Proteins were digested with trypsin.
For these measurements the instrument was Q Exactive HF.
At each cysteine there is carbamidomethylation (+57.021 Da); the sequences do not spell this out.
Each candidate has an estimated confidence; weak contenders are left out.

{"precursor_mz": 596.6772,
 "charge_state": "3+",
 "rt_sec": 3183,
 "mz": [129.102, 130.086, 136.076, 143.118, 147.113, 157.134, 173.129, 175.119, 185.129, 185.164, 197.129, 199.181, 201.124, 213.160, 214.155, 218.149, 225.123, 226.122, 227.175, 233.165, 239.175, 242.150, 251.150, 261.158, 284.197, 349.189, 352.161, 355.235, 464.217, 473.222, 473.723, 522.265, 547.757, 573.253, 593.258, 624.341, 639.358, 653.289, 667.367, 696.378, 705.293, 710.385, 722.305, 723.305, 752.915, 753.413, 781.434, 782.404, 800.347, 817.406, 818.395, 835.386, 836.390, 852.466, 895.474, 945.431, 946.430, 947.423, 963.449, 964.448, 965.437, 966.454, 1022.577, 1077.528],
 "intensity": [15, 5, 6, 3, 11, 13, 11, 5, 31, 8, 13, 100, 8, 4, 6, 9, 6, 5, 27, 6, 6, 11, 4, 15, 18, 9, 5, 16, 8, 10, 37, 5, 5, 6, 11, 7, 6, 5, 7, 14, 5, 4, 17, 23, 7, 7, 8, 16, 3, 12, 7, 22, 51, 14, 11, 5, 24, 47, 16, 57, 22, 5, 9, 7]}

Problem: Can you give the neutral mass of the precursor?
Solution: Computed: 1787.010 Da. Method: (m/z − 1.00728) × 3.

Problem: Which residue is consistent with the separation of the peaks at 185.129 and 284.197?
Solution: The spacing comes out at 99.068. That corresponds to valine (V), residue mass 99.068.

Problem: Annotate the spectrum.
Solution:
- y1, 147.113
- y2, 261.158
- y5, 639.358
- y6, 710.385
- y7, 781.434
- y8, 852.466
- y10, 1022.577
- y13²⁺, 624.341
- y15²⁺, 696.378
- y16²⁺, 752.915
- b2, 185.129
- b3, 284.197
- y1-H2O, 129.102
- y1-NH3, 130.086
- a2, 157.134
- y16²⁺ isotope, 753.413

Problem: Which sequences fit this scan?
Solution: IAVIGSGPAGLAAAHQLNK (very high)
Apparently also in the isolation window: LIQLEEDMAK (2+, m/z 595.31): y2 218.149, b2 227.175, y3 349.189, b3 355.235, y4 464.217, y5 593.258, y6 722.305, y7 835.386, y8 963.449